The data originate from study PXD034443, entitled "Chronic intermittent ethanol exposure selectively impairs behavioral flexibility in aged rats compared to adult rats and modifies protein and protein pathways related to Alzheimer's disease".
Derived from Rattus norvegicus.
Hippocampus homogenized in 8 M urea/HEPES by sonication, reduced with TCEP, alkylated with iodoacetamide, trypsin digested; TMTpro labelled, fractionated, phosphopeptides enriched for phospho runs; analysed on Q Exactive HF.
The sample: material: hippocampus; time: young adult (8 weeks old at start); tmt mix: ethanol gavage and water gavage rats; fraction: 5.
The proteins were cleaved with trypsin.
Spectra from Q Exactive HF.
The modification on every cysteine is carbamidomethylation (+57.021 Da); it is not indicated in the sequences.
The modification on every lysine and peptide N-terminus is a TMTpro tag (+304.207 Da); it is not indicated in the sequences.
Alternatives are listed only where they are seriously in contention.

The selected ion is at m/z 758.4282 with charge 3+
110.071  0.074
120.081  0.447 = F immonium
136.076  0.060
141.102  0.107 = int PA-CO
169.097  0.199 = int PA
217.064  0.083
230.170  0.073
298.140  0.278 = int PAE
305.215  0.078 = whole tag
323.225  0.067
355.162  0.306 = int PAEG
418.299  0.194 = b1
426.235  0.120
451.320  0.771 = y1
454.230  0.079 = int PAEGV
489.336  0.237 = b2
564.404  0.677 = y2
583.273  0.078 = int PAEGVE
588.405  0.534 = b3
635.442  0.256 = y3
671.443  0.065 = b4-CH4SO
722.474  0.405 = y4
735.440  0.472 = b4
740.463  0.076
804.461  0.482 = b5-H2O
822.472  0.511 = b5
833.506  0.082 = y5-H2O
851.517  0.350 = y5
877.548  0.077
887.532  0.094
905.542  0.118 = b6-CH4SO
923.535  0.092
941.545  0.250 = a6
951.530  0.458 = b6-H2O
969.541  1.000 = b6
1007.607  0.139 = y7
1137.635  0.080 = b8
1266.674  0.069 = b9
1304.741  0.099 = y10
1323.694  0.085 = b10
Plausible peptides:
#1 IAVM[Oxidation]SFPAEGVESAIK: confident, 99%
Modifications: oxidation on M4; Calculated mass: 2272.2634 Da; Error: -0.3 ppm; Bond coverage: 14 of 15; Source protein: Cyclin-G-associated kinase (Gak, P97874); Protein's organism: Rattus norvegicus